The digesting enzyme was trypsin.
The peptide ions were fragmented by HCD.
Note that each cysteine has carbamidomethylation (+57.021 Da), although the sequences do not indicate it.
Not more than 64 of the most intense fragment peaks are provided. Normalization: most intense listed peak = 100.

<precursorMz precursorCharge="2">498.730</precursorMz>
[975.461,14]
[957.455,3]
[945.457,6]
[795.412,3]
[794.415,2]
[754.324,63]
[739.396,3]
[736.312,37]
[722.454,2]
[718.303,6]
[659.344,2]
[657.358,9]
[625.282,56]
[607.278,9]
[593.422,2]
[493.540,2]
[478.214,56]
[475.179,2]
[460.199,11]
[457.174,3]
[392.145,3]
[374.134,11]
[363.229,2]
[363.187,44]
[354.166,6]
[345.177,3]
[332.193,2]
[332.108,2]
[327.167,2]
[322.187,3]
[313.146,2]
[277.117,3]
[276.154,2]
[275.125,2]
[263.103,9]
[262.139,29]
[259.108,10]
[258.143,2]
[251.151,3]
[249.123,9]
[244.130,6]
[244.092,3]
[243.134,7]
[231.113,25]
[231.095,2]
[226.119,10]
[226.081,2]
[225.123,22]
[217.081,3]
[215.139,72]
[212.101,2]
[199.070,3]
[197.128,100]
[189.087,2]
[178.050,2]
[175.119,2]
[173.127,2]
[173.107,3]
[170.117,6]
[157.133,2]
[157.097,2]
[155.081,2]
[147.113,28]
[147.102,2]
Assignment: EIEFDTDK (99%)
Modified residues: none
Molecular formula: C43H65N9O18
Explained intensity: 68%
Cleavages seen: 6 of 7
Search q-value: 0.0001
Protein's organism: Bdellovibrio bacteriovorus
Neutral mass: 995.445 Da
Order not shown by the fragments: E1-I2
Peak identities:
a2 215.139
y6 754.324
y4 478.214
y5 625.282
y3 363.187
y6-H2O 736.312
y2 262.139
y1 147.113
b2-H2O 225.123
y4-H2O 460.199
EFD-H2O internal 374.134
EF-H2O internal 259.108
y5-H2O 607.278
EF-CO internal 249.123
FD internal 263.103
b2 243.134
y2-H2O 244.130
b3-H2O 354.166
EFD internal 392.145
DT internal 217.081
y3-H2O 345.177
DT-H2O internal 199.070
EF internal 277.117
DT-CO internal 189.087
DTD internal 332.108
y5++ 313.146
y4-NH3++ 231.095